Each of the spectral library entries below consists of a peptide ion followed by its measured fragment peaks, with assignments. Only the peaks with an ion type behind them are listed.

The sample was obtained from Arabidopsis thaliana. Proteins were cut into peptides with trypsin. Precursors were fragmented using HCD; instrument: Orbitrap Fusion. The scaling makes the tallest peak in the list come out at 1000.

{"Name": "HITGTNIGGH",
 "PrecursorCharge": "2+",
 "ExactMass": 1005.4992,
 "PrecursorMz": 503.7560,
 "msms": [[86.096, 94, "imm(L/I)"], [110.071, 854, "imm(H)"], [156.077, 453, "y1"], [213.098, 98, "y2"], [223.155, 1000, "a2"], [251.150, 472, "b2"], [270.120, 332, "y3"], [383.201, 129, "y4"], [494.755, 108, "parent-H2O++"], [756.366, 473, "y8"], [869.454, 106, "y9"]]}
Confidence: almost certain, 99%

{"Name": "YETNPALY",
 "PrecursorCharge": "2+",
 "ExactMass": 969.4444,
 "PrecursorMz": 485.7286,
 "msms": [[86.096, 1000, "imm(L/I)"], [136.076, 757, "imm(Y)"], [141.102, 179, "PA-CO internal"], [169.097, 371, "PA internal"], [182.081, 921, "y1"], [216.097, 94, "TN internal"], [265.118, 134, "a2"], [282.182, 169, "PAL internal"], [293.114, 209, "b2"], [295.165, 203, "y2"], [376.148, 76, "b3-H2O"], [384.190, 82, "TNPA internal"], [394.161, 95, "b3"], [490.191, 188, "b4-H2O"], [508.204, 418, "b4"], [605.259, 175, "b5"], [659.272, 135, "b6-NH3"], [676.297, 101, "b6"]]}
Confidence: almost certain, 99%